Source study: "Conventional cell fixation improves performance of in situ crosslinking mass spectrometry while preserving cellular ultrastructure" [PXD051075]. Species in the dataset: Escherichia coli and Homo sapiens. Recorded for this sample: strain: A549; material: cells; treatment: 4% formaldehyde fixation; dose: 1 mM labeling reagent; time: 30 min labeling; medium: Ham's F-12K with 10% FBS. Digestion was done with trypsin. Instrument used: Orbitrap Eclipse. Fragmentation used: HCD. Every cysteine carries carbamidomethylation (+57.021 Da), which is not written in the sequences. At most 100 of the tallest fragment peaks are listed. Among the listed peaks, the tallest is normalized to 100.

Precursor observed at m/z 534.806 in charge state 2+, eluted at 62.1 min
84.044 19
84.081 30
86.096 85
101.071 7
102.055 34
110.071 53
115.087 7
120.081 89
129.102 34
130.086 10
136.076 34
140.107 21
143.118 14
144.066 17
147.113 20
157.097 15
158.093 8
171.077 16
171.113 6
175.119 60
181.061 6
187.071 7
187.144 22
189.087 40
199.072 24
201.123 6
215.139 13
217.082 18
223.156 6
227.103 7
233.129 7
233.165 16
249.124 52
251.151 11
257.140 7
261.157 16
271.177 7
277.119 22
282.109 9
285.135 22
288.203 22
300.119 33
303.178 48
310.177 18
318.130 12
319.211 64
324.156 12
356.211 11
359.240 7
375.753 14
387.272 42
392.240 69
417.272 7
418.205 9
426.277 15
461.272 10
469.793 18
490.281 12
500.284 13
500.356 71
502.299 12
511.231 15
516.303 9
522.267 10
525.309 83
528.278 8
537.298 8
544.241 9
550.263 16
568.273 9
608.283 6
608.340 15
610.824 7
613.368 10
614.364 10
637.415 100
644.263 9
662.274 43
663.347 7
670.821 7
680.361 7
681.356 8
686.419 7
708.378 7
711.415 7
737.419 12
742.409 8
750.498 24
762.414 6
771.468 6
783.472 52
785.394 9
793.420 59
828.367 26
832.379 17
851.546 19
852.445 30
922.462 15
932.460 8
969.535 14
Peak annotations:
mz,ion
175.119,y1 +R
288.203,y2 +I
387.272,y3 +V
502.299,y4 +D
686.419,y5 +K[+56.0262]
783.472,y6 +P
392.240,y6 2+
969.535,y8 +GE
157.097,b2 +VG
158.093,y1-NH3
271.177,y2-NH3
129.102,a2
84.044,imm(E-H2O)
86.096,imm(L/I)
102.055,imm(E)
Possible sequences:
#1 VGEPK[+56.0262]DVIR [very likely, 90%]
Molecular formula: C47H81N13O15
Explained intensity: 22%
Bonds covered: 8 of 8
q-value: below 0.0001
From protein: Cytoskeleton-associated protein 5 (CKAP5, Q14008)
Organism: Homo sapiens
Observed mass: 1067.597 Da